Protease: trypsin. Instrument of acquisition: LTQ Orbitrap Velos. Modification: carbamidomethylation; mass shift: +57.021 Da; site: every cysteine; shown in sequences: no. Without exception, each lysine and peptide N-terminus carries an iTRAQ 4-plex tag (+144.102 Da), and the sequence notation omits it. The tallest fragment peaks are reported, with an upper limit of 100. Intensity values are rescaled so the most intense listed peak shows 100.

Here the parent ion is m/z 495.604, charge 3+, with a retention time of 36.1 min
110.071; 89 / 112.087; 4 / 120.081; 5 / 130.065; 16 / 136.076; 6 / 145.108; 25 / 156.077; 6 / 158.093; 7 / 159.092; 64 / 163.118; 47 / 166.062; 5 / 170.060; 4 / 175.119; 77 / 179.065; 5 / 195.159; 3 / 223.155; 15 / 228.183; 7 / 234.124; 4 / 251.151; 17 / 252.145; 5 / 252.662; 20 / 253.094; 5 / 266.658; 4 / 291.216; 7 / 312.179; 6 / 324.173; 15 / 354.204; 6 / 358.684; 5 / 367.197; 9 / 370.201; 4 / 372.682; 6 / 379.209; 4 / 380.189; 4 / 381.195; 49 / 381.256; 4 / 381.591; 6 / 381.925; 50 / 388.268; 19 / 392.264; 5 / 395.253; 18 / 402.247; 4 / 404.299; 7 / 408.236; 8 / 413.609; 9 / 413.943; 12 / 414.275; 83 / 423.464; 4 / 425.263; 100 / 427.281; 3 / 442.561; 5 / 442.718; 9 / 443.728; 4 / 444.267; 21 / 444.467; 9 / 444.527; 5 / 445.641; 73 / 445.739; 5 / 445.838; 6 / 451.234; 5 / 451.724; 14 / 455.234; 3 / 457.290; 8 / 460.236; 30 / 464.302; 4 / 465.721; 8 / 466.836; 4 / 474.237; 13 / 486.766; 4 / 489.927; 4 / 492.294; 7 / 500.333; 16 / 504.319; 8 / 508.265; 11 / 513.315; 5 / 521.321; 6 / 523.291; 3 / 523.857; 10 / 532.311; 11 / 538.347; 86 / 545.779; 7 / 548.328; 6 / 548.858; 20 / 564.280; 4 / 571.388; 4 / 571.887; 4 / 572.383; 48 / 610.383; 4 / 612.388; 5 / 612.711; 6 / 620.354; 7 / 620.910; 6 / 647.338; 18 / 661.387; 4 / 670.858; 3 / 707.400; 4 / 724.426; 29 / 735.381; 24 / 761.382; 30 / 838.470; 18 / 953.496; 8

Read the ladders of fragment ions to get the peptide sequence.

Precursor m/z 495.604, charge 3+, neutral mass 1483.790 Da.

y series, C-terminal end first, starting from the mass of water plus a proton (19.018):
y1 175.119: +156.101 = R
y2 312.179: +137.060 = H
y3 425.263: +113.084 = L/I
y4 538.347: +113.084 = L/I
y5 724.426: +186.079 = W
y6 838.470: +114.044 = N
y7 953.496: +115.026 = D
The last y ion falls 531.30 short of MH+, which corresponds to a stretch that the mass alone does not identify

The b ladder begins at 1.007 (a proton) and is read from the N-terminus:
b2 395.253: +394.246 = perhaps H + L/I, after taking off the terminal +144.10 (order unknown)
b3 532.311: +137.058 = H
b4 647.338: +115.027 = D
b5 761.382: +114.044 = N

Putting the steps together: [394.246]HDNWLLHR. This is not a full sequence. L stands for leucine or isoleucine, which have the same mass.

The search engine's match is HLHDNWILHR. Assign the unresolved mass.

The gap of 394.246 is (+144.10)-HL, calculated 394.245.
Whole peptide: calculated 1483.792 Da, measured 1483.790.

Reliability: 0.99
Peak identities:
y1	175.12
y2	312.18
y3	425.26
y4	538.35
y5	724.43
y6	838.47
y7	953.50
y8++	545.78
b2	395.25
b3	532.31
b3++	266.66
b4	647.34
b4++	324.17
b5	761.38
b5++	381.20
b6++	474.24
y1-NH3	158.09
y3-NH3	408.24
y4-NH3	521.32
y5-NH3	707.40
y5-NH3++	354.20
b5-NH3++	372.68
b6-NH3++	465.72
a3	504.32
parent-NH3+++	489.93
internal LH-CO	223.16
internal LH	251.15
internal HD	253.09
imm H	110.07
imm R-NH3	112.09
imm W	159.09
cleaved tag	145.11